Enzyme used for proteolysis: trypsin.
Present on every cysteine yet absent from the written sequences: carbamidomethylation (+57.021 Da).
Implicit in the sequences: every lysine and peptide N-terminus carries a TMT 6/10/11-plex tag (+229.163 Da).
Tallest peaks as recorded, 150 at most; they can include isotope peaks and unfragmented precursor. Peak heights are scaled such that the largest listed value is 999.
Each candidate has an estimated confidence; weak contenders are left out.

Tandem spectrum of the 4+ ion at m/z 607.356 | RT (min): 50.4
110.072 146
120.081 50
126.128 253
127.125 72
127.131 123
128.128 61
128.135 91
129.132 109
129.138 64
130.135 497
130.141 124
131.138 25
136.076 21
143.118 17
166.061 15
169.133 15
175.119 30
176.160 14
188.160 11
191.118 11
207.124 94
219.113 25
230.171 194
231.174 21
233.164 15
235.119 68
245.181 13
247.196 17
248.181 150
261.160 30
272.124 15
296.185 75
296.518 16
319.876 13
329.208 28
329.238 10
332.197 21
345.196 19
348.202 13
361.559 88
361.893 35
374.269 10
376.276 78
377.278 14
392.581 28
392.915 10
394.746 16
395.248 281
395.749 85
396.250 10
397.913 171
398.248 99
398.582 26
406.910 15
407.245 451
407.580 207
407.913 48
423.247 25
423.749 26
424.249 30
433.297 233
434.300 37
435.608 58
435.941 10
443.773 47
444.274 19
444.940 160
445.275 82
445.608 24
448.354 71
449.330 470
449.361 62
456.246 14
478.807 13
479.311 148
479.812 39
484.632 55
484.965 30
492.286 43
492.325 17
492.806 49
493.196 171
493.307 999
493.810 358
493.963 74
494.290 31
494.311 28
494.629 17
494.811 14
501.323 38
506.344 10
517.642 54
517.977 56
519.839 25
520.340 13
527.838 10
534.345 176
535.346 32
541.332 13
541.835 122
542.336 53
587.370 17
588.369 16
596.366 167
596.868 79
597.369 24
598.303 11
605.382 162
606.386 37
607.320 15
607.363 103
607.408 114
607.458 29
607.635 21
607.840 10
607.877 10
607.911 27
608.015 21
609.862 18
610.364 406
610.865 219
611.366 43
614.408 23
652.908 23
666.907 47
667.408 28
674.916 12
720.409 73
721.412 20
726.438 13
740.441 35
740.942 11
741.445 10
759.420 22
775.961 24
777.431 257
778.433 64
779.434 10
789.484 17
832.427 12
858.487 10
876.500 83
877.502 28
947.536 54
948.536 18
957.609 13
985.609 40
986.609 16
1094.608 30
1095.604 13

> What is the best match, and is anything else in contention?
DSKPVPHLFAVGDATGK
Confidence: 0.99

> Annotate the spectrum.
imm(H): 110.072
imm(F): 120.081
reporter: 126.128
reporter: 127.125
reporter: 127.131
reporter: 128.128
reporter: 128.135
reporter: 129.132
reporter: 129.138
reporter: 130.135
reporter: 130.141
reporter: 131.138
FA-CO internal: 191.118
PH-CO internal: 207.124
FA internal: 219.113
intact tag: 230.171
intact tag isotope: 231.174
LF-CO internal: 233.164
PH internal: 235.119
LF internal: 261.160
VGD internal: 272.124
LFA internal: 332.197
b1: 345.196
PHL internal: 348.202
y1: 376.276
y1 isotope: 377.278
b3 2+: 395.248
b3 2+ isotope: 395.749
b3 2+ 2nd isotope: 396.250
b7 3+: 407.245
b7 3+ isotope: 407.580
b7 3+ 2nd isotope: 407.913
y2: 433.297
y2 isotope: 434.300
b4 2+: 443.773
b4 2+ isotope: 444.274
b8 3+: 444.940
b8 3+ isotope: 445.275
b8 3+ 2nd isotope: 445.608
b5 2+: 493.307
b5 2+ isotope: 493.810
b9 3+: 493.963
b5 2+ 2nd isotope: 494.311
b5 2+ 3rd isotope: 494.811
b10 3+: 517.642
b10 3+ isotope: 517.977
y3: 534.345
y3 isotope: 535.346
b6 2+: 541.835
b6 2+ isotope: 542.336
y4-H2O: 587.370
y4: 605.382
y4 isotope: 606.386
b7 2+: 610.364
b7 2+ isotope: 610.865
b7 2+ 2nd isotope: 611.366
b8 2+: 666.907
b8 2+ isotope: 667.408
y5: 720.409
y5 isotope: 721.412
b9 2+: 740.441
b9 2+ isotope: 740.942
b9 2+ 2nd isotope: 741.445
y6-H2O: 759.420
b10 2+: 775.961
y6: 777.431
y6 isotope: 778.433
y6 2nd isotope: 779.434
b3: 789.484
y7-H2O: 858.487
y7: 876.500
y7 isotope: 877.502
y8: 947.536
y8 isotope: 948.536
a5: 957.609
b5: 985.609
b5 isotope: 986.609
y9: 1094.608
y9 isotope: 1095.604

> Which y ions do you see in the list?
y1, y2, y3, y4, y5, y6, y7, y8 and y9.

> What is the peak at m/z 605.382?
The peak at m/z 605.382 is the ion y4, which here means the last 4 residues (ATGK), charge 1+.

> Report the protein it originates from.
Dihydrolipoyl dehydrogenase (Synpcc7942_1198, Q31NZ1), residues 312 to 328; number of other genes with the same peptide: 2.

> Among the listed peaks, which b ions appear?
b1, b3, b4, b5, b6, b7, b8, b9 and b10.